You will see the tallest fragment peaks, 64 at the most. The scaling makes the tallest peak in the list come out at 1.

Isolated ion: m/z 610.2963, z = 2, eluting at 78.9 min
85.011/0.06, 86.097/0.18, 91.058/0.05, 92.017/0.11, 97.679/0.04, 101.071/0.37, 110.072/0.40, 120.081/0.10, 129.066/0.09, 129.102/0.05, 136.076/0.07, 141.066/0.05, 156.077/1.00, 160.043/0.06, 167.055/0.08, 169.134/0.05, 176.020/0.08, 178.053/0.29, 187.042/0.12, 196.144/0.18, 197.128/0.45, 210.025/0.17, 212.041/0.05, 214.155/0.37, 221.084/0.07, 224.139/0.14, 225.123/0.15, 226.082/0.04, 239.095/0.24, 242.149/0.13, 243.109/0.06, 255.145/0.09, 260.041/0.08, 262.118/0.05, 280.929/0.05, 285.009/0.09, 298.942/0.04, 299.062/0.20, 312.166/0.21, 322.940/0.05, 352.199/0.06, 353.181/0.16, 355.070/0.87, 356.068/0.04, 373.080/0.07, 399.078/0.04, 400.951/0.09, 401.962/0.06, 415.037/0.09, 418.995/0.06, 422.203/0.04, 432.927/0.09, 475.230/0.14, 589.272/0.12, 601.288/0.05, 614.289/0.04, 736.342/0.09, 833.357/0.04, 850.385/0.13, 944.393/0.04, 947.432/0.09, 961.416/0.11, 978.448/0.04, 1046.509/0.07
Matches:
  QLQNFNYGVH: confident
Modifications: none
Chemical formula: C55H78N16O16
Monoisotopic mass: 1218.5782 Da
Error: -0.1 ppm
Protein match: Uncharacterized protein (LtaPh_2117000, A0A640KFB9)
Position in protein: 535-544
Protein's organism: Leishmania tarentolae
Measured neutral mass: 1218.578 Da
Peak annotations: 156.08 is y1; 255.15 is y2; 312.17 is y3; 475.23 is y4; 589.27 is y5; 736.34 is y6; 850.39 is y7; 978.45 is y8; 242.15 is b2; 833.36 is y7-NH3; 961.42 is y8-NH3; 224.14 is b2-H2O; 225.12 is b2-NH3; 352.20 is b3-H2O; 353.18 is b3-NH3; 614.29 is b5-NH3; 947.43 is b8-H2O; 1046.51 is b9-H2O; 101.07 is a1; 214.16 is a2; 601.29 is prec-H2O++; 243.11 is internal QN; 262.12 is internal NF; 86.10 is imm(L/I); 110.07 is imm(H); 120.08 is imm(F); 136.08 is imm(Y)

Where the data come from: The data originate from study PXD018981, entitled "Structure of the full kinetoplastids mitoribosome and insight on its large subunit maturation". Species in the dataset: Leishmania tarentolae and Trypanosoma cruzi cruzi. Proteolysis: trypsin. Instrument: Q Exactive (fragmentation by HCD).